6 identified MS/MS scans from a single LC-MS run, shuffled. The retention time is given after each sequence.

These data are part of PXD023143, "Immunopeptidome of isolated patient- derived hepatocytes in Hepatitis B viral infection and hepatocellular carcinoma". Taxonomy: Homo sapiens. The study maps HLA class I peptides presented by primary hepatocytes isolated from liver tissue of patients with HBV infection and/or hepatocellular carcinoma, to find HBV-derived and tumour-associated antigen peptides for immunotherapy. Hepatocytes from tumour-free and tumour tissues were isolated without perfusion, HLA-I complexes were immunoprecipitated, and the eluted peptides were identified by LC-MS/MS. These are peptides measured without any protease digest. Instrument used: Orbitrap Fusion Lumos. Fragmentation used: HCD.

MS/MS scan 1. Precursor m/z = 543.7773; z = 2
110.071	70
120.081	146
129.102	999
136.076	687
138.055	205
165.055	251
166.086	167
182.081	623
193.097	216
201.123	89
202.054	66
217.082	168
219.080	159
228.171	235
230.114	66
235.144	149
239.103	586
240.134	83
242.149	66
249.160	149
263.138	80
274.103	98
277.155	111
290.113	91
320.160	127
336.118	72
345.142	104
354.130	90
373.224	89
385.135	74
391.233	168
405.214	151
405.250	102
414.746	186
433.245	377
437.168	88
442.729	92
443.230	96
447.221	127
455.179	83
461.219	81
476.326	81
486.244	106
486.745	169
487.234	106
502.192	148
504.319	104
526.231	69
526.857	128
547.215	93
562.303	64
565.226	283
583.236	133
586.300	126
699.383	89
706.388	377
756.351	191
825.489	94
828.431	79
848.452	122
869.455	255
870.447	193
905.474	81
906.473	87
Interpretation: VKYIQTDGY (confidence 99%)
Peak identities: 182.08 = y1 +Y | 239.10 = y2 +G | 354.13 = y3 +D | 455.18 = y4 +T | 583.24 = y5 +Q | 228.17 = b2 +VK | 391.23 = b3 +Y | 504.32 = b4 +I | 848.45 = b7 +QTD | 905.47 = b8 +G | 336.12 = y3-H2O | 437.17 = y4-H2O | 565.23 = y5-H2O | 373.22 = b3-H2O | 476.33 = a4 | 274.10 = int TDG | 345.14 = int QTD | 405.21 = int YIQ | 405.25 = int KYI | 136.08 = immonium Y | 906.47 = b8 isotope
Eluted at 46.1 min

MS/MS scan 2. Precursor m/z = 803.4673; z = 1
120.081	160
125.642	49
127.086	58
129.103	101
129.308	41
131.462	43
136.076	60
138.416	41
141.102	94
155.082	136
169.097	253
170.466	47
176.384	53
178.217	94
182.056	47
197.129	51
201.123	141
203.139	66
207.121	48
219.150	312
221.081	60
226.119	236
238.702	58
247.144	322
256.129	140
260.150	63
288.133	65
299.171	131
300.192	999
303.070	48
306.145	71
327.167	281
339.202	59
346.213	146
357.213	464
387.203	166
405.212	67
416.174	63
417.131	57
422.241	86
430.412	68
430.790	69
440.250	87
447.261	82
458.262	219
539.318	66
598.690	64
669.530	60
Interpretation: FVVTGPAL (confidence 98%)
Peak identities: 203.14 = y2 +AL | 300.19 = y3 +P | 357.21 = y4 +G | 458.26 = y5 +T | 247.14 = b2 +FV | 346.21 = b3 +V | 447.26 = b4 +T | 339.20 = y4-H2O | 440.25 = y5-H2O | 539.32 = y6-H2O | 219.15 = a2 | 127.09 = int GP-CO | 141.10 = int PA-CO | 155.08 = int GP | 169.10 = int PA | 201.12 = int VT | 226.12 = int GPA | 256.13 = int TGP | 327.17 = int TGPA | 120.08 = immonium F
Eluted at 74.2 min

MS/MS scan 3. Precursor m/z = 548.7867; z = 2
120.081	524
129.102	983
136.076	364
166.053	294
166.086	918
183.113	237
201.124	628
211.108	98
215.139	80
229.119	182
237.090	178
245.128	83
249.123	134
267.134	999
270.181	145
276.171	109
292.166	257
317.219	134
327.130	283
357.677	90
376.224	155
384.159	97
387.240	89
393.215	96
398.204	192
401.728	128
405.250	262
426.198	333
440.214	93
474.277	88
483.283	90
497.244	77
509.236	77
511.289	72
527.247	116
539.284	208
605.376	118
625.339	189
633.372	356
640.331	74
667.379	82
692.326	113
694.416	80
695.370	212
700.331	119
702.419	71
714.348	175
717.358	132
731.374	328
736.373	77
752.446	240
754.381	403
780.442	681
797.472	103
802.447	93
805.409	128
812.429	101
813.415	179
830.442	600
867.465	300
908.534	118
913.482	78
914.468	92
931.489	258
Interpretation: YKLPDNVTF (confidence 99%)
Peak identities: 166.09 = y1 +F | 267.13 = y2 +T | 692.33 = y6 | 805.41 = y7 +L | 292.17 = b2 +YK | 405.25 = b3 +L | 731.37 = b6 +PDN | 830.44 = b7 +V | 931.49 = b8 +T | 249.12 = y2-H2O | 387.24 = b3-H2O | 714.35 = b6-NH3 | 357.68 = b6-NH3++ | 812.43 = b7-H2O | 813.42 = b7-NH3 | 913.48 = b8-H2O | 914.47 = b8-NH3 | 802.45 = a7 | 327.13 = int PDN | 426.20 = int PDNV | 440.21 = int LPDN | 527.25 = int PDNVT | 120.08 = immonium F | 136.08 = immonium Y
Eluted at 68.0 min

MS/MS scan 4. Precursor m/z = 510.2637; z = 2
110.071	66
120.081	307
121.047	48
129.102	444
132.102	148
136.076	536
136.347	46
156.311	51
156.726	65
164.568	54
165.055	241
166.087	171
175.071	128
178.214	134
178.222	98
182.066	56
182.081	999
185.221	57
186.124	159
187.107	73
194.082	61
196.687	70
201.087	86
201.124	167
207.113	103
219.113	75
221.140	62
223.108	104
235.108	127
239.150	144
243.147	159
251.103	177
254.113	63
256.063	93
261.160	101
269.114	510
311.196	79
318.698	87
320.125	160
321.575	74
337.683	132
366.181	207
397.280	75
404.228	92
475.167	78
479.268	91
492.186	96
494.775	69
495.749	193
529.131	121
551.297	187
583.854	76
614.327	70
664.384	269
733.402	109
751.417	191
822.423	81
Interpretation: GKAFFLSSY (confidence 99%)
Peak identities: 182.08 = y1 +Y | 269.11 = y2 +S | 186.12 = b2 +GK | 404.23 = b4 +AF | 551.30 = b5 +F | 664.38 = b6 +L | 751.42 = b7 +S | 251.10 = y2-H2O | 239.15 = b3-H2O | 733.40 = b7-H2O | 175.07 = int SS | 201.12 = int LS | 219.11 = int AF | 261.16 = int FL | 366.18 = int AFF | 479.27 = int AFFL | 120.08 = immonium F | 136.08 = immonium Y
Eluted at 69.8 min

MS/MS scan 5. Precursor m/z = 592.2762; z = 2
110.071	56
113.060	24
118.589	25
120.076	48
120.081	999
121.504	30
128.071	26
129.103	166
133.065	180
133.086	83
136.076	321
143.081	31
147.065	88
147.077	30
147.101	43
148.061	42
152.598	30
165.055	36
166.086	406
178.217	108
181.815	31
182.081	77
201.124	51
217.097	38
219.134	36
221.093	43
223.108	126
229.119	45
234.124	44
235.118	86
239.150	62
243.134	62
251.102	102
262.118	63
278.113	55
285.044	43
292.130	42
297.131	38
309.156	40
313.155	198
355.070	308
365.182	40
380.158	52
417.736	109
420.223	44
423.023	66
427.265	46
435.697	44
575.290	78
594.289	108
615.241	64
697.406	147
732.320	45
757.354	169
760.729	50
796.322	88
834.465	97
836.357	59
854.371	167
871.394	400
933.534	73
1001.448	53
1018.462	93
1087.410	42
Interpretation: KQYSSYNFF (confidence 99%)
Peak identities: 166.09 = y1 +F | 313.16 = y2 +F | 420.22 = b3 +KQY | 594.29 = b5 +SS | 757.35 = b6 +Y | 871.39 = b7 +N | 1018.46 = b8 +F | 239.15 = b2-H2O | 854.37 = b7-NH3 | 223.11 = int YS-CO | 234.12 = int NF-CO | 251.10 = int YS | 262.12 = int NF | 278.11 = int YN | 292.13 = int QY | 120.08 = immonium F | 136.08 = immonium Y
Eluted at 67.2 min

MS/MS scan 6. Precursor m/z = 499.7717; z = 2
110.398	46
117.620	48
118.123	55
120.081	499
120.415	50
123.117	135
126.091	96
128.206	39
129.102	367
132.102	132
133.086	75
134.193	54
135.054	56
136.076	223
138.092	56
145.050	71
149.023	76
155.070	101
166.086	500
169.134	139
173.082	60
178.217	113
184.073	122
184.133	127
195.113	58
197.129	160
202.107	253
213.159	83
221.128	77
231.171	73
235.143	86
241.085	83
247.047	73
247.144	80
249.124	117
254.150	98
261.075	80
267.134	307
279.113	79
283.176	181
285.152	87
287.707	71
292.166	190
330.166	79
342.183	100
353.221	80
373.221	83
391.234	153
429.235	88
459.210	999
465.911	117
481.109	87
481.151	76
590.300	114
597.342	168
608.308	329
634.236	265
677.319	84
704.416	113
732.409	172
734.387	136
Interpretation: YKVPPFTF (confidence 90%)
Peak identities: 166.09 = y1 +F | 267.13 = y2 +T | 608.31 = y5 +PPF | 292.17 = b2 +YK | 391.23 = b3 +V | 732.41 = b6 +PPF | 249.12 = y2-H2O | 590.30 = y5-H2O | 373.22 = b3-H2O | 704.42 = a6 | 342.18 = int PPF | 120.08 = immonium F | 136.08 = immonium Y
Eluted at 78.2 min